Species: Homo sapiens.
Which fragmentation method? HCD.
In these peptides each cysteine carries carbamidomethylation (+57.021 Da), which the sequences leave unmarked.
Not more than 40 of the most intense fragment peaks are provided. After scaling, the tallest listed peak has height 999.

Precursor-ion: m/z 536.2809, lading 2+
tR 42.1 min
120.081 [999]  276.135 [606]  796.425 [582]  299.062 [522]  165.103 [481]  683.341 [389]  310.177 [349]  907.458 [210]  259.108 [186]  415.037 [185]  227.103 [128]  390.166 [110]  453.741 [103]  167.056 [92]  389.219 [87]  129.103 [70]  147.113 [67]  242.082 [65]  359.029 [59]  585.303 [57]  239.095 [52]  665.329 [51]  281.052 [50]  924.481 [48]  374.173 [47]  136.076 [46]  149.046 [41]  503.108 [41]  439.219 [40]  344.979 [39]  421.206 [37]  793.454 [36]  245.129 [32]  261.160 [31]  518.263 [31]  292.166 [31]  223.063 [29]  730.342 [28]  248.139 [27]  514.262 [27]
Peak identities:
147.11,y1
310.18,y2
439.22,y3
683.34,y5
796.43,y6
924.48,y7
276.14,b2
389.22,b3
129.10,y1-18
292.17,y2-18
421.21,y3-18
518.26,y4-18
665.33,y5-18
907.46,y7-17
453.74,y7-18^2
259.11,b2-17
248.14,a2
227.10,PE internal
245.13,FP internal
261.16,IF internal
374.17,FPE internal
390.17,PEY internal
120.08,immonium F
136.08,immonium Y
Best match: FQIFPEYK 0.99
Formula: C54H74N10O13 | Precursor neutral mass: 1070.547 Da